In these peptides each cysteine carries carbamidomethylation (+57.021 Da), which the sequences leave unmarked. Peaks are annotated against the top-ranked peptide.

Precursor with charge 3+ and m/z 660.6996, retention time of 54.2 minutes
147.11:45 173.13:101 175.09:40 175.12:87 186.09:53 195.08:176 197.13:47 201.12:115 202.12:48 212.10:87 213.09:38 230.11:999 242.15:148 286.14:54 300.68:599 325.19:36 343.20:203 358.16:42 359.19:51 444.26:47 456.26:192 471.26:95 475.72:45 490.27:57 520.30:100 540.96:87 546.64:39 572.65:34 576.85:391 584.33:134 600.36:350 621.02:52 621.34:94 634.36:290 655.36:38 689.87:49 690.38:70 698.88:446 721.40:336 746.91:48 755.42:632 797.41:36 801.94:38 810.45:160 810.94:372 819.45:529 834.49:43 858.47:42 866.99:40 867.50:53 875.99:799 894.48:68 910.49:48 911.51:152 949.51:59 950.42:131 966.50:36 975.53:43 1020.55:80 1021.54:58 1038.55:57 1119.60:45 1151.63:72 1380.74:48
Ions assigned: 230.11 -> b(2); 875.99 -> y(15)^2; 755.42 -> y(13)^2; 300.68 -> y(5)^2; 819.45 -> b(14)^2; 698.88 -> y(12)^2; 576.85 -> y(10)^2; 810.94 -> b(14)-NH3^2; 600.36 -> y(5); 634.36 -> y(11)^2; 343.20 -> b(3); 456.26 -> y(8)^2; 911.51 -> y(8); 242.15 -> int(QI); 584.33 -> y(15)^3; 520.30 -> y(9)^2; 471.26 -> b(4); 175.12 -> y(1); 212.10 -> b(2)-H2O; 894.48 -> y(8)-NH3; 867.50 -> y(15)-H2O^2 13C; 689.87 -> y(12)-H2O^2; 1380.74 -> b(12); 746.91 -> y(13)-NH3^2; 202.12 -> a(2); 197.13 -> int(PV); 358.16 -> int(LED); 866.99 -> y(15)-H2O^2; 546.64 -> y(14)^3; 213.09 -> b(2)-NH3; 325.19 -> b(3)-H2O
Best hit: TQIQLEDLKPVDTRPAR, 0.99
Formula: C85H146N26O28; Mass error: -1.5 ppm; Explained intensity: 75%; Bonds covered: 11 of 16; From protein: Glutamate synthase large subunit (gltB, A0ABX6ELV5); Protein positions: 463-479

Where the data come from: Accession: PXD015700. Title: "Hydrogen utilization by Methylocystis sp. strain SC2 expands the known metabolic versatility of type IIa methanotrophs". Sampled organism(s): Methylocystis hydrogenophila. Experimental condition: strain: SC2; material: cells. Enzymatic digestion was performed using trypsin. Acquired on Q Exactive.